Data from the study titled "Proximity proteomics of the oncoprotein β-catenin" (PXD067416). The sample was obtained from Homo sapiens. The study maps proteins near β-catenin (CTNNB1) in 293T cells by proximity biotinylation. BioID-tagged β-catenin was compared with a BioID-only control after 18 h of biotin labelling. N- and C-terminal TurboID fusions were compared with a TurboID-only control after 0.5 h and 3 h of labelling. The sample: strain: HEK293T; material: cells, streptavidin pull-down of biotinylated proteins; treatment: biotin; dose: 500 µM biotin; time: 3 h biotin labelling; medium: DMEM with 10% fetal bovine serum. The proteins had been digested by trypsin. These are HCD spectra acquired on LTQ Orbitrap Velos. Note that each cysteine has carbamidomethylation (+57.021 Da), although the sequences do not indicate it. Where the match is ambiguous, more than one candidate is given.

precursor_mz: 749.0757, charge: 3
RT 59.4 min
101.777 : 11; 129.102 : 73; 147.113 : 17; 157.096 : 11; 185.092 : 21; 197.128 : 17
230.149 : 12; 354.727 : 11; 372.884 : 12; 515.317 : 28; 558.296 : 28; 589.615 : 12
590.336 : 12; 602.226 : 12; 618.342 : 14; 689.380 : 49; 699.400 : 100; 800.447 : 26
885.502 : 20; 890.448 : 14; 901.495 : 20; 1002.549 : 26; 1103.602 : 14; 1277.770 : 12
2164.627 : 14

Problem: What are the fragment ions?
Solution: 147.11 = y1 +K; 515.32 = y5; 699.40 = y7 +PS; 800.45 = y8 +T; 901.50 = y9 +T; 1002.55 = y10 +T; 230.15 = b2 +TK; 618.34 = b6; 689.38 = b7 +A; 885.50 = b9 +PV; 129.10 = y1-H2O; 157.10 = b3-H2O^2+; 185.09 = PS internal; 197.13 = PV internal

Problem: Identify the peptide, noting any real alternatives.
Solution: TKTSSLAPVVGTTTTTPSPSAIK 0.90

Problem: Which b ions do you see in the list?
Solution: b2, b6, b7 and b9.

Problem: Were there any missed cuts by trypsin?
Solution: The count is 1, after K2.

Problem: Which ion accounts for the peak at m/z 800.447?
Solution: At m/z 800.447 the ion is y8, which denotes the last 8 residues (TPSPSAIK), charge 1+.